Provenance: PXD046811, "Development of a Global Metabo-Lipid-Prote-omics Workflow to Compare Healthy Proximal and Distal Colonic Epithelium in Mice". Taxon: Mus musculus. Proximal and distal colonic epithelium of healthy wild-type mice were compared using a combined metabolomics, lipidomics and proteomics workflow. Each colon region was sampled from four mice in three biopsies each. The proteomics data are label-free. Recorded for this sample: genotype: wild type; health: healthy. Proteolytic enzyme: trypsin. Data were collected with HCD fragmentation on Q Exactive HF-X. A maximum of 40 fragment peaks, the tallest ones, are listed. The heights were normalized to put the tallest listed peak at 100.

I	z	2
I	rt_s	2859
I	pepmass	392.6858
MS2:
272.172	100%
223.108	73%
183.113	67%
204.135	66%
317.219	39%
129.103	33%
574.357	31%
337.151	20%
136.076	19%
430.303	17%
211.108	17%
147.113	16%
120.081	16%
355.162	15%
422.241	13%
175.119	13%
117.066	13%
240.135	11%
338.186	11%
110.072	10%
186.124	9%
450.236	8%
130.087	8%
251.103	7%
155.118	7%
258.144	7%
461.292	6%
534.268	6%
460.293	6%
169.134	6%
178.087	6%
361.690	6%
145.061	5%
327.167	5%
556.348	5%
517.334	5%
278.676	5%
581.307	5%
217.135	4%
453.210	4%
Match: YSC[Carbamidomethyl]GLGK, high, 95%
PTMs: carbamidomethylation on C3
Theoretical neutral mass: 783.3585 Da
Bonds covered: 4 of 6
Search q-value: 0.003
Protein match: BEN domain-containing protein 4 (Bend4, P86174)
Position in protein: 438-444
Measured neutral mass: 783.357 Da
Stretches of unproven order: Y1-S2, C3-G4
Matched peaks: {"y1-H2O+": 129.103, "y1-NH3+": 130.087, "immonium Y": 136.076, "y1+": 147.113, "y2-H2O+": 186.124, "y2+": 204.135, "a2+": 223.108, "b2+": 251.103, "y3+": 317.219, "y5+": 534.268}